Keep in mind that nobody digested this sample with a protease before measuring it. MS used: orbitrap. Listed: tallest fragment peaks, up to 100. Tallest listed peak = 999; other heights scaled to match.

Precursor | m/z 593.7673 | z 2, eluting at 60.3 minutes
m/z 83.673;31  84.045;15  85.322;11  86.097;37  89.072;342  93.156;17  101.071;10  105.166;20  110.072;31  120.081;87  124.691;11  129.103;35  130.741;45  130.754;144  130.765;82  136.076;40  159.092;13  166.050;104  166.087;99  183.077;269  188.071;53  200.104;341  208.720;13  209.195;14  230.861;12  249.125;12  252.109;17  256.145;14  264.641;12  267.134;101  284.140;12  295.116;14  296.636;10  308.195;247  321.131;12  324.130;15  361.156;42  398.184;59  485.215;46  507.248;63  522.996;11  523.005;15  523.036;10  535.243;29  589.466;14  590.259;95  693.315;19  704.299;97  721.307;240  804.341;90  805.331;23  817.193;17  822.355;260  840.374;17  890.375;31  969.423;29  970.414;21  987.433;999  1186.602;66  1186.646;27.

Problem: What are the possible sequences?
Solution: AQPWNHGETF [0.99]

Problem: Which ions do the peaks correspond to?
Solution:
y1	166.087
y2	267.134
y5	590.259
y6	704.299
y7	890.375
y8	987.433
b2	200.104
y2-H2O	249.125
y8-H2O	969.423
y8-NH3	970.414
y8-H2O^2	485.215
b2-NH3	183.077
int NH	252.109
int PW-CO	256.145
int PW	284.140
int HGE	324.130
int PWN	398.184
int PWNH	535.243
int PWNHGE	721.307
imm(E-H2O)	84.045
imm(Q)	101.071
imm(H)	110.072
imm(F)	120.081
imm(W)	159.092

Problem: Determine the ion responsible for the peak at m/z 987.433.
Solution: m/z 987.433 is labelled y8, which refers to the last 8 residues (PWNHGETF), charge 1+.

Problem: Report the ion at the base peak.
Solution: The ion observed at m/z 987.433 is y8. It represents the last 8 residues (PWNHGETF), charge 1+.

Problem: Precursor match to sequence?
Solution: A theoretical m/z of 593.7674 puts the error at -0.2 ppm.

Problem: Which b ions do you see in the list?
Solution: b2.